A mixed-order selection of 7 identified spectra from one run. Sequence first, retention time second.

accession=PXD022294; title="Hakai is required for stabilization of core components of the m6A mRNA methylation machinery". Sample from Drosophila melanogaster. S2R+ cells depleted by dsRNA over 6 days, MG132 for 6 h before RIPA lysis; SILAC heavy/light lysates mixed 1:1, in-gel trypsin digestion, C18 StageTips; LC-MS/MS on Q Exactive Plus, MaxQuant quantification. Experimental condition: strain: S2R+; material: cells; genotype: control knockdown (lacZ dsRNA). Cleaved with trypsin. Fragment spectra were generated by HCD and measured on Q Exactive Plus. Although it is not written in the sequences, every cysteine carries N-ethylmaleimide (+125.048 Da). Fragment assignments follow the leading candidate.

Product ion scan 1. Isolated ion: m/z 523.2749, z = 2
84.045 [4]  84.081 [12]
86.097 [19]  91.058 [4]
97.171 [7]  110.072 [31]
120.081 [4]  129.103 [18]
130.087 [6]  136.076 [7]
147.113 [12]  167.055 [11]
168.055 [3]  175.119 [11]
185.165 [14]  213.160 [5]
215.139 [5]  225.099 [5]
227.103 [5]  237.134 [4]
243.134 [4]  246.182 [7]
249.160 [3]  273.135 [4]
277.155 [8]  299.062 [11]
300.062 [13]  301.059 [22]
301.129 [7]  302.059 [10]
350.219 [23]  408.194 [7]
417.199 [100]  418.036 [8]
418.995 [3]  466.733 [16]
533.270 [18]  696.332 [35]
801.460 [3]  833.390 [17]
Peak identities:
y1 175.119
y5 533.270
y6 696.332
y7 833.390
y7(2+) 417.199
y8(2+) 466.733
b2 213.160
b3 350.219
y7-H2O(2+) 408.194
a2 185.165
int VH 237.134
int HY-CO 273.135
int HY 301.129
imm(E-H2O) 84.045
imm(L/I) 86.097
imm(H) 110.072
imm(Y) 136.076
Candidate sequences: {"IVHYTGAER": 0.99}
RT (min): 31.8

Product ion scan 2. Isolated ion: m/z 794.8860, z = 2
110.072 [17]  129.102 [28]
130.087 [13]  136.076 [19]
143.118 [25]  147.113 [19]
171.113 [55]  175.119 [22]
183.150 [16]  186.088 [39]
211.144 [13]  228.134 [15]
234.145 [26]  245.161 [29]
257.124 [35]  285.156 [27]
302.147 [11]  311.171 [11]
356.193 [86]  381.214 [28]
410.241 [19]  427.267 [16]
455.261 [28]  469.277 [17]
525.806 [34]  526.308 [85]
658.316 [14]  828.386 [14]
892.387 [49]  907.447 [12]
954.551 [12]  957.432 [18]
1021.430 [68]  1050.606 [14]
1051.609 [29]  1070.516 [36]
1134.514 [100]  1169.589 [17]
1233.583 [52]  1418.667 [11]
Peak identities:
y1 147.113
y2 234.145
y3 381.214
y5 658.316
y7 892.387
y8 1021.430
y9 1134.514
y10 1233.583
y12 1418.667
b2 171.113
b3 228.134
b4 356.193
b5 455.261
y1-H2O 129.102
y1-NH3 130.087
y7-CH4SO 828.386
y8-CH4SO 957.432
y9-CH4SO 1070.516
y10-CH4SO 1169.589
a2 143.118
a5 427.267
int GQ 186.088
int AGQ 257.124
int GQV 285.156
imm(Y) 136.076
Candidate sequences: {"VAGQVLESM(ox)NYFSK": 0.99}
RT (min): 117.4

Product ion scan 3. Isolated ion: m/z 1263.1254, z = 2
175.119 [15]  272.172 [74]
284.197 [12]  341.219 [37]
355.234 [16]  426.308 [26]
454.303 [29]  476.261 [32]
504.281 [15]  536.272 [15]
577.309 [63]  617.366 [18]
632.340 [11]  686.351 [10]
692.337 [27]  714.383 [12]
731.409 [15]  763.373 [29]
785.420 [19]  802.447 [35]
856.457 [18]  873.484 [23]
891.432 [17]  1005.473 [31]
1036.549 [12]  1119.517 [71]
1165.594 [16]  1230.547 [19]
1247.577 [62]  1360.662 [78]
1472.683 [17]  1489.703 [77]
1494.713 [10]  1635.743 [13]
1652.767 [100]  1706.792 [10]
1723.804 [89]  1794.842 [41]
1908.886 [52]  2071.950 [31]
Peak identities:
y1 175.119
y2 272.172
y4 476.261
y5 577.309
y6 692.337
y7 763.373
y8 891.432
y9 1005.473
y10 1119.517
y11 1247.577
y12 1360.662
y13 1489.703
y14 1652.767
y15 1723.804
y16 1794.842
y17 1908.886
y18 2071.950
b3 284.197
b4 341.219
b5 454.303
b6 617.366
b7 731.409
b8 802.447
b9 873.484
b10 1036.549
b11 1165.594
y11-NH3 1230.547
y13-NH3 1472.683
y14-NH3 1635.743
y15-NH3 1706.792
b7-NH3 714.383
b8-NH3 785.420
b9-NH3 856.457
a5 426.308
Candidate sequences: {"AVLGLYNAAYELQNNQADTGFPR": 0.99}
RT (min): 193.5

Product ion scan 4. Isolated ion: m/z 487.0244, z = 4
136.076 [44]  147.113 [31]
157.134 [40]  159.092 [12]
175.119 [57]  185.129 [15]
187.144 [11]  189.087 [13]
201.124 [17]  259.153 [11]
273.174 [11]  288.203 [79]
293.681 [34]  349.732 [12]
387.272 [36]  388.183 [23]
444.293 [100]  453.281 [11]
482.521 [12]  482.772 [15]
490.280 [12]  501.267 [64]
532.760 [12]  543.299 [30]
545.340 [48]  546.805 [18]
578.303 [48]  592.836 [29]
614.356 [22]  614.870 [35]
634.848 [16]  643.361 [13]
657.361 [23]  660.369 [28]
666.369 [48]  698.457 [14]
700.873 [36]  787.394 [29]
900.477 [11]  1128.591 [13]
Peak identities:
y1 175.119
y2 288.203
y3 387.272
y4 444.293
y5 545.340
y5(2+) 273.174
y6 660.369
y12(2+) 666.369
b4 388.183
b5 501.267
b6 614.356
b10(2+) 543.299
b11(2+) 592.836
b12(2+) 643.361
b13(2+) 700.873
y12-H2O(2+) 657.361
b12-NH3(2+) 634.848
precursor-H2O(4+) 482.521
precursor-NH3(4+) 482.772
int IS 201.124
Candidate sequences: {"SGKDLISLRDVTDTGVLR": 0.99}
RT (min): 145.1

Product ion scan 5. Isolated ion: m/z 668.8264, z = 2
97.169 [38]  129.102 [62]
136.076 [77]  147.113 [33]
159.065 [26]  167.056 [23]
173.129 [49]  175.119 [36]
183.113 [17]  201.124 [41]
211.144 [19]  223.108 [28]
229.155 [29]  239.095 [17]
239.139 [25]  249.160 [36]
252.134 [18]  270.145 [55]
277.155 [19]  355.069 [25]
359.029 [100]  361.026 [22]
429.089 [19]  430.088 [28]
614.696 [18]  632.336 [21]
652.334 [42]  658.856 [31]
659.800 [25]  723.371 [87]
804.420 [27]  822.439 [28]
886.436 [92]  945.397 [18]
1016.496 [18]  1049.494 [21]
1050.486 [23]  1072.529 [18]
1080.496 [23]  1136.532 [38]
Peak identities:
y1 147.113
y6 652.334
y7 723.371
y8 886.436
y9 1049.494
y10 1136.532
b2 201.124
y1-H2O 129.102
y8-CH4SO 822.439
y10-CH4SO 1072.529
b2-H2O 183.113
b3-H2O 270.145
a2 173.129
imm(Y) 136.076
Candidate sequences: {"LSSYYAAM(ox)VTSK": 0.99}
RT (min): 84.7

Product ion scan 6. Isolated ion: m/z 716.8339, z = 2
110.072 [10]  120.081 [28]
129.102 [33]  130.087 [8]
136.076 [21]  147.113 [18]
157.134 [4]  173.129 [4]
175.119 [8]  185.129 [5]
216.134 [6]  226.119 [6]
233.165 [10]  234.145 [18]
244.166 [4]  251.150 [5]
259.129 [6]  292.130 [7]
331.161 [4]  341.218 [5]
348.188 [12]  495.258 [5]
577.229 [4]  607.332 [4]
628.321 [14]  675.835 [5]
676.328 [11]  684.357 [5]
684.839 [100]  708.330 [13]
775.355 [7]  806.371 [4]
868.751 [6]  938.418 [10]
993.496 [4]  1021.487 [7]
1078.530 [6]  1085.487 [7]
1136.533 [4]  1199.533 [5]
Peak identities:
y1 147.113
y2 234.145
y3 348.188
y4 495.258
b5 628.321
b6 775.355
b7 938.418
b8 1085.487
b9 1199.533
y1-H2O 129.102
y1-NH3 130.087
y2-H2O 216.134
y3-NH3 331.161
b8-CH4SO 1021.487
precursor-CH4SO(2+) 684.839
precursor-NH3(2+) 708.330
imm(F) 120.081
imm(Y) 136.076
Candidate sequences: {"RLWGDM(ox)YFNSK": 0.99}
RT (min): 112.6

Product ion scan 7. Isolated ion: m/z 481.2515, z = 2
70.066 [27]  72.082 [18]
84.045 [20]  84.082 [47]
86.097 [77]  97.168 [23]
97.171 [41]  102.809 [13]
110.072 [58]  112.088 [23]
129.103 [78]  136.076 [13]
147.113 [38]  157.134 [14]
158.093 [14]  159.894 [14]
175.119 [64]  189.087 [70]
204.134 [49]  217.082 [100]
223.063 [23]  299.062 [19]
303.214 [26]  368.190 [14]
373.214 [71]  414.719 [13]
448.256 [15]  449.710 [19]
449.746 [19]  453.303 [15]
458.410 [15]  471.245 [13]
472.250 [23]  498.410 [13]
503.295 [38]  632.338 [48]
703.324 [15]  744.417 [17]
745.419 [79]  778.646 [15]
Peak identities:
y1 175.119
y2 303.214
y4 503.295
y5 632.338
y6 745.419
y6(2+) 373.214
b2 217.082
y1-NH3 158.093
a2 189.087
precursor-H2O(2+) 472.250
imm(E-H2O) 84.045
imm(K-NH3) 84.082
imm(L/I) 86.097
imm(R-NH3) 112.088
Candidate sequences: {"SELEAEKR": 0.99}
RT (min): 17.0